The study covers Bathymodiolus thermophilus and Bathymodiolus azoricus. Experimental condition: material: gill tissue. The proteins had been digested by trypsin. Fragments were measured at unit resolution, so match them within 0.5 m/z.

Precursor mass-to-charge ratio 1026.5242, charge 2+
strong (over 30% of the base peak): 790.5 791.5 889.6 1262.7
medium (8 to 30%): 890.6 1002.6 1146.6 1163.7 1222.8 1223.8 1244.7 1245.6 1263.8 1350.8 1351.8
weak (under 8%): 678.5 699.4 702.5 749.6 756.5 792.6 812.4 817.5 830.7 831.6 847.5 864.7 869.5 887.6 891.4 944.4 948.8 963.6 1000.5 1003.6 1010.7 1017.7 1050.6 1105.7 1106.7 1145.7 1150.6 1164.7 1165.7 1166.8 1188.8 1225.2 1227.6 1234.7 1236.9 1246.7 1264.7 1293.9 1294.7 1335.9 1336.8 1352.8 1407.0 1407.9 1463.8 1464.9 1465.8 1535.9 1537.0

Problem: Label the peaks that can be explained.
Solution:
mz,ion
790.5,y6
889.6,y7 +V
1002.6,y8 +L
1165.7,y9 +Y
1222.8,y10 +G
1535.9,y13 +EAL
887.6,b10
1050.6,b11 +Y
1163.7,b12 +L
1262.7,b13 +V
699.4,b8-H2O
812.4,b9-H2O
869.5,b10-H2O
1145.7,b12-H2O
1146.6,b12-NH3
1244.7,b13-H2O
1234.7,a13
791.5,y6+i
890.6,y7+i
1003.6,y8+i
1164.7,b12+i
1223.8,y10+i
1263.8,b13+i
1537.0,y13+i

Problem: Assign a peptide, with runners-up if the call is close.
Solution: SEGSGVEALGYLVPNYQLR - confident

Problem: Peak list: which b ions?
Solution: b10, b11, b12 and b13.

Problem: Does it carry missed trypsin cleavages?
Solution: Zero.

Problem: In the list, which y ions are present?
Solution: y6, y7, y8, y9, y10 and y13.